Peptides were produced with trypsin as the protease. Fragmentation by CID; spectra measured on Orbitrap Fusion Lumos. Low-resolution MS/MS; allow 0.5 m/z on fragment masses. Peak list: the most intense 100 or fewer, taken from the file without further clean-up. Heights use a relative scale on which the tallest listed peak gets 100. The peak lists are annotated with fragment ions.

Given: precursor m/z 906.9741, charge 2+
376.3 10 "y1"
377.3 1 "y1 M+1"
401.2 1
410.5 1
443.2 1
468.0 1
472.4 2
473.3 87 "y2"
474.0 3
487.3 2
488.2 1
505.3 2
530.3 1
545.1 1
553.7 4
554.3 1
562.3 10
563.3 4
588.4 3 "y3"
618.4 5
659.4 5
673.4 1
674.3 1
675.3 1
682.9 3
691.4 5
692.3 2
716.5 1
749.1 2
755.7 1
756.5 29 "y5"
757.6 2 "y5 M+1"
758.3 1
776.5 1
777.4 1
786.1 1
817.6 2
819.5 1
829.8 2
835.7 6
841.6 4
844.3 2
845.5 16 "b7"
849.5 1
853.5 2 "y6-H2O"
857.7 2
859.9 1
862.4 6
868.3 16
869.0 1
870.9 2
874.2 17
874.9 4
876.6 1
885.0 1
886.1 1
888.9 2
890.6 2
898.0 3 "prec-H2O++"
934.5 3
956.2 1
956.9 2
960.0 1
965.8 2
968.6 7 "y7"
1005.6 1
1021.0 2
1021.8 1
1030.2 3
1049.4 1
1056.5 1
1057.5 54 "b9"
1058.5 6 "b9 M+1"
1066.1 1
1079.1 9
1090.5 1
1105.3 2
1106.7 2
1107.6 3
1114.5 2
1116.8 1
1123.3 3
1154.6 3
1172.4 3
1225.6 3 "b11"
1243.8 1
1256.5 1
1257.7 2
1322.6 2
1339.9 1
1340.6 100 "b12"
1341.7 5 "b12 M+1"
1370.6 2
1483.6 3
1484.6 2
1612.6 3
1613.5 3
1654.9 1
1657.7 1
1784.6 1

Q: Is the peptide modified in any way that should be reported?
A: Yes, it bears a TMT 6/10/11-plex tag on the N-terminus and a TMT 6/10/11-plex tag on K14.

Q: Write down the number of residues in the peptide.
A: 14 residues in total.

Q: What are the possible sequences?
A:
1. (+229.16)-GGVSEGEPDPADPK(+229.16) (near certain, 99%)

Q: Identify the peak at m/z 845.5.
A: m/z: 845.5 | Ion: b7 | Description: the first 7 residues (GGVSEGE), charge 1+

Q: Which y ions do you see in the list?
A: y1, y2, y3, y5 and y7.

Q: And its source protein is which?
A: REST corepressor 2 (RCOR2, Q8IZ40), residues 210 to 223.

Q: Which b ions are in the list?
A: b7, b9, b11 and b12.